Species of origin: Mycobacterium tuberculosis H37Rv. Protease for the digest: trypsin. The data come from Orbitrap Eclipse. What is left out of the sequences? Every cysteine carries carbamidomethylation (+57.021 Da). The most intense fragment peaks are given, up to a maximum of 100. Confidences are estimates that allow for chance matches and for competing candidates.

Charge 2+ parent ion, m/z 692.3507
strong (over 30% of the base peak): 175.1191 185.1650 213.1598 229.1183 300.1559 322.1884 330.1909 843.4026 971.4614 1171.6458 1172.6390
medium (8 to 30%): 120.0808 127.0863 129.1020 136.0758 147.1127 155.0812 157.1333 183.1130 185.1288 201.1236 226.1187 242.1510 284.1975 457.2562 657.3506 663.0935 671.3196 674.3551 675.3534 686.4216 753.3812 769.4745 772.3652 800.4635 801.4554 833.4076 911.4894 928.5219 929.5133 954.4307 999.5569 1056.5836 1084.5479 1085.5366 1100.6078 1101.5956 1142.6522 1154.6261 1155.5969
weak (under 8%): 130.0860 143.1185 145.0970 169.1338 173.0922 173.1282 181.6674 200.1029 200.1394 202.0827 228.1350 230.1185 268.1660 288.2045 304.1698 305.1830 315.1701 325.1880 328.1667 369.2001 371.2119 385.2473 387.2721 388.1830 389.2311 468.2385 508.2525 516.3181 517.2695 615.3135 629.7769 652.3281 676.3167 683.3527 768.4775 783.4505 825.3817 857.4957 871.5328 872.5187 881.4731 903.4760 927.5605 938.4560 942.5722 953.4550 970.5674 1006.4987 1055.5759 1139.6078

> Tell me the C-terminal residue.
Arginine, written R.

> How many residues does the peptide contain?
It contains 12 residues.

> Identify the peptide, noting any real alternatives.
VEALQATYADFR - near certain, 99%

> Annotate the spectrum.
y1 = 175.12; y2 = 322.19; y4 = 508.25; y5 = 671.32; y6 = 772.37; y7 = 843.40; y8 = 971.46; y9 = 1084.55; y10 = 1155.60; b2 = 229.12; b3 = 300.16; y7-H2O = 825.38; y8-H2O = 953.46; y8-NH3 = 954.43; a2 = 201.12; p-H2O 2+ = 683.35; imm F = 120.08; imm Y = 136.08
Further peaks fit a co-eluting peptide: LVATAQNGLEVLR (2+), giving b2 = 213.16; b3 = 284.20; y2 = 288.20; b4 = 385.25; y3 = 387.27; y4 = 516.32; y6 = 686.42; y7 = 800.46; y8 = 928.52; y9 = 999.56; y10 = 1100.61; y11 = 1171.65